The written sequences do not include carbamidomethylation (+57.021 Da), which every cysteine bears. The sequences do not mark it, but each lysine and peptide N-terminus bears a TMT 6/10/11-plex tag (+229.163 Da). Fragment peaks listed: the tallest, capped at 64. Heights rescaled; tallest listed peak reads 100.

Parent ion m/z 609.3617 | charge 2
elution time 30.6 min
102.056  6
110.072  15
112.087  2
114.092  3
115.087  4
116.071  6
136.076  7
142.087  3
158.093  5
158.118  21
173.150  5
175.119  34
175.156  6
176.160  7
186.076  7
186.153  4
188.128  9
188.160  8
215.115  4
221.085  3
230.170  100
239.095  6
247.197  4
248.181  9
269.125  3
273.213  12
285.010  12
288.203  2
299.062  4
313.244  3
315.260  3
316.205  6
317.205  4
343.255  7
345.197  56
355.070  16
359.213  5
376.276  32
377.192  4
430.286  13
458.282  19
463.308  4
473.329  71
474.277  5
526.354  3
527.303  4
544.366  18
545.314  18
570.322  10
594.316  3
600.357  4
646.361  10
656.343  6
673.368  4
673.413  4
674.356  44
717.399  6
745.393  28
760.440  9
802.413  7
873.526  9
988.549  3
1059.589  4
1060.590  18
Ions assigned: 376.276 y1 | 473.329 y2 | 544.366 y3 | 673.413 y4 | 760.440 y5 | 873.526 y6 | 345.197 b1 | 458.282 b2 | 545.314 b3 | 674.356 b4 | 745.393 b5 | 526.354 y3-H2O | 527.303 b3-H2O | 656.343 b4-H2O | 317.205 a1 | 430.286 a2 | 646.361 a4 | 717.399 a5 | 600.357 p-H2O^2 | 102.056 imm(E) | 230.170 cleaved tag
Likeliest peptide: DLSEAPK - high
PTMs: only the fixed ones
Formula: C48[13C]8H94N10[15N]2O17
Calculated monoisotopic mass: 1216.7069 Da
Share of listed intensity explained: 60%
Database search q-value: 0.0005
Protein match: Myosin-binding protein H-like (Mybphl, Q5FW53)
Protein positions: 257-263
Species: Mus musculus
Precursor neutral mass: 1216.709 Da

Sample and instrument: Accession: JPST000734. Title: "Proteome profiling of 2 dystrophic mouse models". The sample is from Mus musculus. Protein digestion was performed with trypsin. Tandem mass spectra were obtained on Q Exactive by means of HCD fragmentation.